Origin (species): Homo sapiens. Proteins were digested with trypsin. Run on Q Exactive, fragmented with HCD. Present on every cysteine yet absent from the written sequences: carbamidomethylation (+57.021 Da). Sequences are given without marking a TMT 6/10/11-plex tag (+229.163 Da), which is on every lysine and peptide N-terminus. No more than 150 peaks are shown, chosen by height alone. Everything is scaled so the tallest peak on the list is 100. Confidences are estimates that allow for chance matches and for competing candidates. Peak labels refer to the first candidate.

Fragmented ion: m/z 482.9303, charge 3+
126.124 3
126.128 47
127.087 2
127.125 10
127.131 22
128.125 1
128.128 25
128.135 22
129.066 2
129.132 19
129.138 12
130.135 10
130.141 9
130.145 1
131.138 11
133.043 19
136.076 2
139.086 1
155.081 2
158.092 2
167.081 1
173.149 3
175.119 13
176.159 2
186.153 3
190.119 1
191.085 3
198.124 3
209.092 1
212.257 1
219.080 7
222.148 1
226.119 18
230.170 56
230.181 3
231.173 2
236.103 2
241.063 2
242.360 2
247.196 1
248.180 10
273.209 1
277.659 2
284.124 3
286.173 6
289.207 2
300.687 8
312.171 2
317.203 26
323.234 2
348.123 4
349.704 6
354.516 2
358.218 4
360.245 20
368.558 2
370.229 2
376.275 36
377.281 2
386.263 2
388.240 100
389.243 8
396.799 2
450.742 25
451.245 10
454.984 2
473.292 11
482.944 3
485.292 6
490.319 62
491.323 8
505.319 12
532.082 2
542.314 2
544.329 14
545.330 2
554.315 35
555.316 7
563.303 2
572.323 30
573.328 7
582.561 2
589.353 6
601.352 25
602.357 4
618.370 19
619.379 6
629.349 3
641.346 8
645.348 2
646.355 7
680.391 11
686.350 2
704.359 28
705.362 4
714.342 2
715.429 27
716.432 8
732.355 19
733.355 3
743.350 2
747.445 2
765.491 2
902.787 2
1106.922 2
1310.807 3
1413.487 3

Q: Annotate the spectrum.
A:
ion	m/z
reporter	126.124
reporter	126.128
reporter	127.125
reporter	127.131
reporter	128.125
reporter	128.128
reporter	128.135
reporter	129.132
reporter	129.138
reporter	130.135
reporter	130.141
reporter	130.145
reporter	131.138
imm(C(cam))	133.043
internal-PQ-CO	198.124
internal-PQ	226.119
whole tag	230.170
whole tag iso1	231.173
a1	289.207
b1	317.203
y4-NH3²⁺	349.704
y4²⁺	358.218
a2	360.245
b2-H2O	370.229
y1	376.275
y1 iso1	377.281
b2	388.240
b2 iso1	389.243
y2-NH3	473.292
b3	485.292
y2	490.319
y2 iso1	491.323
a4	544.329
a4 iso1	545.330
b4-H2O	554.315
b4-H2O iso1	555.316
b4	572.323
b4 iso1	573.328
y3-NH3	601.352
y3-NH3 iso1	602.357
a5	704.359
a5 iso1	705.362
b5-H2O	714.342
y4	715.429
y4 iso1	716.432
b5	732.355
b5 iso1	733.355

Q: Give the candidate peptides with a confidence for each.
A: SAPSCPQNK (99%)

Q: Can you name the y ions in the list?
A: y1, y2 and y4.

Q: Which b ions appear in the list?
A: b1, b2, b3, b4 and b5.